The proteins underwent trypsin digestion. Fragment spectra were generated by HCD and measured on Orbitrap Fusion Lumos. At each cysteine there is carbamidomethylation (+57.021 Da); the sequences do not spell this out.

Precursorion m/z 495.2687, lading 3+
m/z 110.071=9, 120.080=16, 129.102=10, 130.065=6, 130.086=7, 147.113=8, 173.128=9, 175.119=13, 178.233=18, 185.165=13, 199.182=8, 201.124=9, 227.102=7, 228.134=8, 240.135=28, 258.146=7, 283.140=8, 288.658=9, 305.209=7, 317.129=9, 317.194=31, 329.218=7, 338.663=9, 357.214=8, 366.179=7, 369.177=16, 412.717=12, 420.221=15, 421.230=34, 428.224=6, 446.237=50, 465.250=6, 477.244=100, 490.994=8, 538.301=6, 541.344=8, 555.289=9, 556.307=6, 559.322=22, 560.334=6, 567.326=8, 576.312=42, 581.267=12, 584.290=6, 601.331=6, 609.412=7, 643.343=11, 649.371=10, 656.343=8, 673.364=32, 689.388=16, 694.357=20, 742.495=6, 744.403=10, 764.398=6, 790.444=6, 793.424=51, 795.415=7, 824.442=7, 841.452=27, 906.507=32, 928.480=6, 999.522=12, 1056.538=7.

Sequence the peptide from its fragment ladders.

From precursor m/z 495.2687 and charge 3+, the neutral mass comes to 1482.784 Da.

Reading from the C-terminal end, the y series starts at water plus a proton (19.018):
y1 175.119: +156.101 = R
y3 317.194: +142.075 = tentatively A + A
y4 446.237: +129.043 = E
y5 559.322: +113.085 = L/I
y6 673.364: +114.042 = N
y7 744.403: +71.039 = A
y8 841.452: +97.049 = P
y9 928.480: +87.028 = S
y10 999.522: +71.042 = A
The gap from the last y ion to the whole peptide (MH+) is 484.27, which corresponds to a gap that this step does not resolve

b fragments, read from the N-terminus, starting with one proton (1.007):
b? 258.146: +257.139 = tentatively E + K, or R + T, order unknown
b? 357.214: +99.068 = V
b? 556.307: +199.093 = tentatively A + Q, order unknown
b? 643.343: +87.036 = S

b 357.214 plus y 999.522 differs from the neutral mass plus two protons by 128.06 = Q

Putting the steps together: [257.139]VQASPANLE[142.075]R. This is not a full sequence. Read L as L or I.

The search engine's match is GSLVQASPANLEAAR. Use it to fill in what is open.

GSL accounts for the 257.139 gap (calc. 257.138).
AA accounts for the 142.075 gap (calc. 142.074).
The peptide's calculated mass is 1482.779 Da.

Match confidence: almost certain
Fragment ions: 175.119 (y1); 317.194 (y3); 446.237 (y4); 559.322 (y5); 673.364 (y6); 744.403 (y7); 841.452 (y8); 421.230 (y8^2); 928.480 (y9); 999.522 (y10); 258.146 (b3); 357.214 (b4); 556.307 (b6); 643.343 (b7); 428.224 (y4-H2O); 656.343 (y6-NH3); 412.717 (y8-NH3^2); 555.289 (y11-H2O^2); 240.135 (b3-H2O); 538.301 (b6-H2O); 793.424 (b9-H2O); 329.218 (a4); 173.128 (int(SL-CO)); 201.124 (int(SL)); 228.134 (int(VQ)); 283.140 (int(PAN))
Probably mixed in: SQIHDIVLVGGSTR/3 at m/z 494.61, with 420.221 (y4); 477.244 (y5); 576.312 (y6); 581.267 (b5); 694.357 (b6); 906.507 (b8)